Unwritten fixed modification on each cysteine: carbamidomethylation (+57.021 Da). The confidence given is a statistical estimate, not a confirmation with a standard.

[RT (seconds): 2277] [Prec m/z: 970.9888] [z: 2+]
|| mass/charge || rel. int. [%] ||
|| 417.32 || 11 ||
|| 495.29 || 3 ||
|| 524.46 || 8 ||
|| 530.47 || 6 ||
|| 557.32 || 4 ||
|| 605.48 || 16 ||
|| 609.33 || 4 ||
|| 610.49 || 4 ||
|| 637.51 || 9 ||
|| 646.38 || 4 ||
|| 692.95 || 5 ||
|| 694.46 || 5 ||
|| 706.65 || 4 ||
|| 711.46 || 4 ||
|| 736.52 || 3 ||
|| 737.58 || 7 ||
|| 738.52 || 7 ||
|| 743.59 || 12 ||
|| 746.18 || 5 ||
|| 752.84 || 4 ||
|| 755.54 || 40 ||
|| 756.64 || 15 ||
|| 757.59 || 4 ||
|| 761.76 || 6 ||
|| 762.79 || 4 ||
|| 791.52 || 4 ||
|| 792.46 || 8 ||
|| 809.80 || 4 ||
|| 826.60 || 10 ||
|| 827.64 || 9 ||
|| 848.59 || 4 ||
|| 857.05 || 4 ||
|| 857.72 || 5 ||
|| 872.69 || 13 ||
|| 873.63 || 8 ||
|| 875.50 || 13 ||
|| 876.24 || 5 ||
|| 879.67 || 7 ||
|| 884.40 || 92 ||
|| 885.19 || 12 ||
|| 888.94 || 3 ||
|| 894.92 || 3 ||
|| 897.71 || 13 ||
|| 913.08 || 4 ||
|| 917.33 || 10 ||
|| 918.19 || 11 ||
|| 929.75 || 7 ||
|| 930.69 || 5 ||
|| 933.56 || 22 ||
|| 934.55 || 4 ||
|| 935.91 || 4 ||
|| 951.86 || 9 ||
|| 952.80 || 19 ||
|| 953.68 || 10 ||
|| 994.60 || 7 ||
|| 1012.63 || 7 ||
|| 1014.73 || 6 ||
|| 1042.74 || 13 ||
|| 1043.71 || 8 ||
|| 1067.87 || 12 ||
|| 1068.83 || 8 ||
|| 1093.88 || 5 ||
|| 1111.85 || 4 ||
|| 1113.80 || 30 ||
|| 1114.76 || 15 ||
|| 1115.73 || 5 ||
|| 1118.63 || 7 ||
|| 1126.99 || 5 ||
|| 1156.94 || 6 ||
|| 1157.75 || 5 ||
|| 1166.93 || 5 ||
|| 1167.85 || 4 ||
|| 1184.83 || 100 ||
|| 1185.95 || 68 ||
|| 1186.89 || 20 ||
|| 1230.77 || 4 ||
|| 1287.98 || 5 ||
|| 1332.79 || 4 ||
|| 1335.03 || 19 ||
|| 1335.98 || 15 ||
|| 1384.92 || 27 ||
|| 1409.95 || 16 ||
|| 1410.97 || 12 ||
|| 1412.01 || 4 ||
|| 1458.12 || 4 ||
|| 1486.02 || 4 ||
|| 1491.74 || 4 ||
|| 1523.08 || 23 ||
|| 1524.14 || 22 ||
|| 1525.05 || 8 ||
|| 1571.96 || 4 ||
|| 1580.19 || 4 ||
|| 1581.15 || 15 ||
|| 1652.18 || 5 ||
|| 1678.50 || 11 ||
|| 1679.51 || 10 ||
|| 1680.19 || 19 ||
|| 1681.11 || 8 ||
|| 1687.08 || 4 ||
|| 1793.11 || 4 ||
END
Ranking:
* NIIDTPGHVDFTVEVER: 85%
* NLIDTPGHVDFTVEVER: 10%
These differ only by I and L, which have the same mass.
Mods: none; Mass error: -0.5 ppm; Bonds covered: 7 of 16
Assigned peaks for the first candidate:
y8 994.60
y10 1230.77
y12 1384.92
y12^2 692.95
y13^2 743.59
b5 557.32
b7 711.46
b11^2 605.48
b13 1409.95
b16^2 884.40
b6-17 637.51
b7-17 694.46
b13 iso1 1410.97

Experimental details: Species in the dataset: Mycoplasmoides genitalium G37 and Mycoplasma mycoides subsp. capri str. GM12. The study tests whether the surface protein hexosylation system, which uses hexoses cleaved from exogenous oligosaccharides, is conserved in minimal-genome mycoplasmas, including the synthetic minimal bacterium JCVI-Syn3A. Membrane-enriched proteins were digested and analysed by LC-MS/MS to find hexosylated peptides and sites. The sample: strain: JCVI-Syn3A; material: membrane-enriched cell fraction; genotype: synthetic minimal genome; medium: SP4 medium with 3 mg/mL maltose; time: stationary phase; extract: trypsin/Lys-C digest, C18 cleanup. Protease: trypsin. What were the spectra measured on? LTQ Orbitrap Velos Pro. Fragment tolerance: 0.5 m/z.